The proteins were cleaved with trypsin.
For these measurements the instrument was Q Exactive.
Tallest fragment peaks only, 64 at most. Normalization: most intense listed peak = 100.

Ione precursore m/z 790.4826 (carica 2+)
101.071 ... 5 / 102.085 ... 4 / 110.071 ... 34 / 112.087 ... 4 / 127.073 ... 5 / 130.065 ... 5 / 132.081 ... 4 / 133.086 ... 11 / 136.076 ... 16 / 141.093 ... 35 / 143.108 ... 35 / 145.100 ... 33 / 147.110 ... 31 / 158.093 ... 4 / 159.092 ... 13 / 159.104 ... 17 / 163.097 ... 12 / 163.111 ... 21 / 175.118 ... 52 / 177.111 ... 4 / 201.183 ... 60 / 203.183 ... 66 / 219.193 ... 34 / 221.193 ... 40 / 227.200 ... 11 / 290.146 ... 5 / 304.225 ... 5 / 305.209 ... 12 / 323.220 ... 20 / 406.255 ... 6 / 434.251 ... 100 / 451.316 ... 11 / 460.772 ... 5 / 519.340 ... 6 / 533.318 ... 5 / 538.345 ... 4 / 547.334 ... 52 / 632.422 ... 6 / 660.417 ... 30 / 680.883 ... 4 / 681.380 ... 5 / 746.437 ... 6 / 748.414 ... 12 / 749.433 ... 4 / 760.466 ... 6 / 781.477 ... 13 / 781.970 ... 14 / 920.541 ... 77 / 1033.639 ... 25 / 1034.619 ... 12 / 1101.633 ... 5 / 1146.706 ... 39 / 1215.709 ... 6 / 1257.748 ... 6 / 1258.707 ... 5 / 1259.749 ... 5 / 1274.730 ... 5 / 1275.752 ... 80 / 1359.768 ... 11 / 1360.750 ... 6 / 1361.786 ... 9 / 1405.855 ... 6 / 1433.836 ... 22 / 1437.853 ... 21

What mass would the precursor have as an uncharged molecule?
The calculation (m/z − 1.00728) × 2 returns 1578.951 Da.

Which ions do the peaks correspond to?
175.12: y1 +R
290.15: y2 +D
920.54: y5 +PTK[iTRAQ8plex]
460.77: y5 2+
1033.64: y6 +L
1146.71: y7 +L
434.25: b1 +[iTRAQ8plex]-E
547.33: b2 +L
660.42: b3 +L
1405.86: b7
158.09: y1-NH3
406.26: a1
519.34: a2
632.42: a3
781.48: prec-H2O 2+
781.97: prec-NH3 2+
112.09: R-NH3 immonium
305.21: whole tag

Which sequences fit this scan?
[iTRAQ8plex]-ELLPTK[iTRAQ8plex]DR - strong, 90%